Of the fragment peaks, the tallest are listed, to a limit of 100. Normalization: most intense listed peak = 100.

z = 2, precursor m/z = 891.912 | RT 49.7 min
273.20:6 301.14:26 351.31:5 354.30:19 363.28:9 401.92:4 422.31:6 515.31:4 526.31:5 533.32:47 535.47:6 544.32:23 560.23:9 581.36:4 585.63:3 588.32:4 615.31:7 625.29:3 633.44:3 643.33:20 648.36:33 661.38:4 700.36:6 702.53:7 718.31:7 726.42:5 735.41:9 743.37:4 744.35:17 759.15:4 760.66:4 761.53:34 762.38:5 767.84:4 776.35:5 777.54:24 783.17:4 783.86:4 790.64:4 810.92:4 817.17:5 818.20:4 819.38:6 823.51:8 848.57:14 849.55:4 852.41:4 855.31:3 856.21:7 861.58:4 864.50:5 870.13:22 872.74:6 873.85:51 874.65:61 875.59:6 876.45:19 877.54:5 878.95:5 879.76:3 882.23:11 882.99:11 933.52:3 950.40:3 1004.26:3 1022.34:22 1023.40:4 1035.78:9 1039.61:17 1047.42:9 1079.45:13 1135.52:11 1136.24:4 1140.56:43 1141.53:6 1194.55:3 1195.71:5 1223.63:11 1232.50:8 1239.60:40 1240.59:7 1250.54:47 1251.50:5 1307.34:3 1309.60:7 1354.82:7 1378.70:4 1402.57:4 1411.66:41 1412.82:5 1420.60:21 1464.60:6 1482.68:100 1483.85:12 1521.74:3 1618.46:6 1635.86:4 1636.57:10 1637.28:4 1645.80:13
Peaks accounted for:
363.28,y3
533.32,y5
648.36,y6
876.45,y8
1039.61,y9
1140.56,y10
1239.60,y11
1411.66,y13
1482.68,y14
1645.80,y15
823.51,y15++
301.14,b2
544.32,b5
643.33,b6
744.35,b7
1022.34,b9
1135.52,b10
1250.54,b11
1420.60,b13
1521.74,b14
515.31,y5-H2O
743.37,y7-H2O
354.30,b3-H2O
526.31,b5-H2O
625.29,b6-H2O
726.42,b7-H2O
1232.50,b11-H2O
1402.57,b13-H2O
273.20,a2
615.31,a6
761.53,y7 or b14++
877.54,y8 iso1
1023.40,b9 iso1
1141.53,y10 iso1
1240.59,y11 iso1
1251.50,b11 iso1
1412.82,y13 iso1
1483.85,y14 iso1
Peptide call: HYAGDVTYDIDGITDK
Posterior probability: 99%
Mods: none
Molecular formula: C78H115N19O29
Explained intensity: 59%
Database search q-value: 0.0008
Source protein: Myosin-5 (MYO5, Q04439)
Taxon: Saccharomyces cerevisiae
Residues whose order the peaks leave open: G4-D5, G12-I13, D15-K16

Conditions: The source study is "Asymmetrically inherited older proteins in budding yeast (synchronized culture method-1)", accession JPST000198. Species of origin: Saccharomyces cerevisiae. The study looks for older proteins that are asymmetrically kept by budding yeast mother cells during division. Cells were synchronized in G1 with alpha-factor mating pheromone, then grown through one cycle while newly made proteins were labelled with a stable isotope amino acid. Mother and daughter cells were then separated and analysed in three datasets, each split into fractions. Recorded for this sample: material: mother cells; treatment: alpha-factor synchronization; time: one cell cycle after G1 release; fraction: fraction 2. Digestion enzyme: trypsin. The measurements were made on LTQ Orbitrap. Expect fragment mass errors of up to 0.5 m/z.